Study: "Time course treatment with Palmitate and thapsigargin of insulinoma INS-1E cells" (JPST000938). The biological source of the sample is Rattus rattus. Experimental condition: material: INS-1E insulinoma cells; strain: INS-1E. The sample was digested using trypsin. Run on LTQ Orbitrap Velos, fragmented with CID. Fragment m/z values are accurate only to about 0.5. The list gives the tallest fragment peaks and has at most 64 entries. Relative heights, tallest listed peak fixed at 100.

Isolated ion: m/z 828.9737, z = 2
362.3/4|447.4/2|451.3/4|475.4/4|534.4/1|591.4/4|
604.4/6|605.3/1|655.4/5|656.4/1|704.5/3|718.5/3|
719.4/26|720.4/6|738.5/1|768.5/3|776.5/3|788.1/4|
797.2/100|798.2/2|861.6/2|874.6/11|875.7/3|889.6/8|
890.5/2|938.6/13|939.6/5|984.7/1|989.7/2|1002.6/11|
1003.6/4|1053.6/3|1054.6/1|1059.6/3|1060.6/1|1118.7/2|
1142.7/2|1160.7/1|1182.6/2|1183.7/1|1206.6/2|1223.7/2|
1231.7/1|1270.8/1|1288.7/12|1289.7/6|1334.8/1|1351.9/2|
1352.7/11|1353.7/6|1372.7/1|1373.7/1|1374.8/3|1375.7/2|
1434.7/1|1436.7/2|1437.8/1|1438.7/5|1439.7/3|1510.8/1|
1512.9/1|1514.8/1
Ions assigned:
m/z 451.3: y1+ +K[+304.2054]
m/z 655.4: y3+ +GM[+15.9949]
m/z 768.5: y4+ +L
m/z 938.6: y6+ +GL
m/z 1053.6: y7+ +D
m/z 1182.6: y8+ +E
m/z 362.3: b1+ +[+304.2054]-G
m/z 475.4: b2+ +L
m/z 604.4: b3+ +E
m/z 719.4: b4+ +D
m/z 776.5: b5+ +G
m/z 889.6: b6+ +L
m/z 1002.6: b7+ +L
m/z 1059.6: b8+ +G
m/z 1206.6: b9+ +M[+15.9949]
m/z 447.4: a2+
m/z 861.6: a6+
m/z 605.3: b3+ isotope
m/z 656.4: y3+ isotope
m/z 720.4: b4+ isotope
m/z 890.5: b6+ isotope
m/z 939.6: y6+ isotope
m/z 1003.6: b7+ isotope
m/z 1054.6: y7+ isotope
m/z 1060.6: b8+ isotope
m/z 1183.7: y8+ isotope
First choice: [+304.2054]-GLEDGLLGM[+15.9949]K[+304.2054]
Match confidence: confident
Modified residues: an iTRAQ 8-plex tag on the N-terminus, oxidation on M9 and an iTRAQ 8-plex tag on K10 | Theoretical neutral mass: 1655.9378 Da | Mass error: -3.0 ppm | Share of listed intensity explained: 38% | Protein: peptidylprolyl isomerase (Fkbp15, A0A8I6A7U0) | Residues: 240-249 | Precursor neutral mass: 1655.933 Da